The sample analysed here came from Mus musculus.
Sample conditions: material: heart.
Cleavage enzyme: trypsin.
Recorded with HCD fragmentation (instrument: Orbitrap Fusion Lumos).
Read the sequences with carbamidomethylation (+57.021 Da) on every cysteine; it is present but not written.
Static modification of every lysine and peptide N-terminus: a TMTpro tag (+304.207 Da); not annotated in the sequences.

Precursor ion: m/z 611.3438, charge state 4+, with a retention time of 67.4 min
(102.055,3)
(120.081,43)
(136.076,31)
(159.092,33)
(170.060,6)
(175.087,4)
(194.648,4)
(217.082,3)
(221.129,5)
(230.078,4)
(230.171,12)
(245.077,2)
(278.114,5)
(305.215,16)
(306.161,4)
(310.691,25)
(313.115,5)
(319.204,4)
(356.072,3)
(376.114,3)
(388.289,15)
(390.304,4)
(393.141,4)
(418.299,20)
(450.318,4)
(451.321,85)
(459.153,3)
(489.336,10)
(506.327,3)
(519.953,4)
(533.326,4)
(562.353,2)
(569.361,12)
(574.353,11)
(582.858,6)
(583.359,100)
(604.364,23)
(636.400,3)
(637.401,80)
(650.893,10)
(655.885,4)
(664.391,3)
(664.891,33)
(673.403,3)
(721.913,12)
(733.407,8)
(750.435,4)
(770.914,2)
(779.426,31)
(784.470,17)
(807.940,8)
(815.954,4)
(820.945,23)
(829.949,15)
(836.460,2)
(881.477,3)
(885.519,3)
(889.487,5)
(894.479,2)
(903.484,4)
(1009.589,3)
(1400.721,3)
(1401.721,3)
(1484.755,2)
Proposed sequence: IADEKYNDTFWK
Probability correct: 0.99
Competing matches: -
Mods: only the fixed ones | Theoretical neutral mass: 2441.3412 Da | Precursor error: +2.0 ppm | Source protein: Endoplasmin (Hsp90b1, P08113) | Residues: 475-486 | Neutral mass: 2441.346 Da
Fragment matches:
- 583.36: b5²⁺
- 451.32: y1
- 637.40: y2
- 120.08: Imm-F
- 159.09: Imm-W
- 664.89: b6²⁺
- 136.08: Imm-Y
- 779.43: b8²⁺
- 310.69: y2-NH3²⁺
- 604.36: b3
- 820.95: b9-H2O²⁺
- 418.30: b1
- 784.47: y3
- 305.22: cleaved tag
- 829.95: b9²⁺
- 721.91: b7²⁺
- 574.35: b5-H2O²⁺
- 489.34: b2
- 733.41: b4
- 278.11: int YN
- 319.20: y2²⁺
- 230.08: int ND
- 903.48: b10²⁺
- 393.14: int YND
- 390.30: a1
- 655.89: b6-H2O²⁺
- 102.06: Imm-E
- 217.08: int DT
- 885.52: y4
- 770.91: b8-NH3²⁺
- 894.48: b10-H2O²⁺
- 562.35: int EK
- 245.08: int DE